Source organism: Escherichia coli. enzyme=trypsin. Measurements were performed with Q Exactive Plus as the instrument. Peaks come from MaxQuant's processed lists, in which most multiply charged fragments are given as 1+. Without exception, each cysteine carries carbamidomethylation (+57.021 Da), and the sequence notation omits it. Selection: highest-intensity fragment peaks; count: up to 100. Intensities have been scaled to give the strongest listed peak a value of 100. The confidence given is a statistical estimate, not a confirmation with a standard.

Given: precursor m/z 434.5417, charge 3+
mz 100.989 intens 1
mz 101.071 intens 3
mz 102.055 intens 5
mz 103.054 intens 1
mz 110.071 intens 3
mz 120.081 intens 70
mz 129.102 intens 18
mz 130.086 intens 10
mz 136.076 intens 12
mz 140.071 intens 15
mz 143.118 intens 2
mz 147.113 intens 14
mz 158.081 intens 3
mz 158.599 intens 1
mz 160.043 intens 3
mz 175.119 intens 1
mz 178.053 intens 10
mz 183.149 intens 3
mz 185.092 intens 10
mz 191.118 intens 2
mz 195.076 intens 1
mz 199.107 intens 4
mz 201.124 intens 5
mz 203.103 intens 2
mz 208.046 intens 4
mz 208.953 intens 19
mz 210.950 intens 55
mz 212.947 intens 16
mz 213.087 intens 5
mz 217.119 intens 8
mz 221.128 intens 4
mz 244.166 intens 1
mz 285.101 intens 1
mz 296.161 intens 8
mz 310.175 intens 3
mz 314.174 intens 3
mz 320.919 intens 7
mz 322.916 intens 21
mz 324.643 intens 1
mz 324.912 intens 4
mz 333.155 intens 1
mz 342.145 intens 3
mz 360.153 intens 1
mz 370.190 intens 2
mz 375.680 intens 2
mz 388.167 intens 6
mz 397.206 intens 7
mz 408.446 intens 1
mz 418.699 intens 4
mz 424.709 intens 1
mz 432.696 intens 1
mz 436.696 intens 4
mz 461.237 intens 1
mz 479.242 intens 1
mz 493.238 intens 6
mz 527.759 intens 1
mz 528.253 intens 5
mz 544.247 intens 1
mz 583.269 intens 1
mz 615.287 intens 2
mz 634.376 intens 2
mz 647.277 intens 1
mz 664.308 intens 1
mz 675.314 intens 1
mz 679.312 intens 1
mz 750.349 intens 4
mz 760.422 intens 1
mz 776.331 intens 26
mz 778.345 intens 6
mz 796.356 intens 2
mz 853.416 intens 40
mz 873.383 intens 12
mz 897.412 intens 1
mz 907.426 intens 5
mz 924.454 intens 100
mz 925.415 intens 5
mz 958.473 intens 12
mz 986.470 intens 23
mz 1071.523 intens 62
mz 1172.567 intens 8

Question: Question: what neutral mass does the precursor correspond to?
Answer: Using (m/z − 1.00728) × 3, the mass is 1300.603 Da.

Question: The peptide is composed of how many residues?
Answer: 11 residues.

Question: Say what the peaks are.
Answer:
ion	m/z
y1 +K	147.113
y2 +Y	310.175
y3 +S	397.206
y3++	199.107
y5 +GE	583.269
y6++ +R	370.190
y7 +N	853.416
y8 +A	924.454
y9 +F	1071.523
y10 +T	1172.567
y1-H2O	129.102
y1-NH3	130.086
y7-NH3++	418.699
y8-NH3	907.426
y9-NH3++	527.759
b2-H2O	213.087
b3-H2O	360.153
a1	102.055
a2	203.103
int FAN	333.155
imm F	120.081
imm Y	136.076

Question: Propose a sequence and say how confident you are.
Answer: ETFANRGESYK (99%)

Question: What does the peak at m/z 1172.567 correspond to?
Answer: The identity of the m/z 1172.567 peak is y10: the last 10 residues (TFANRGESYK), charge 1+.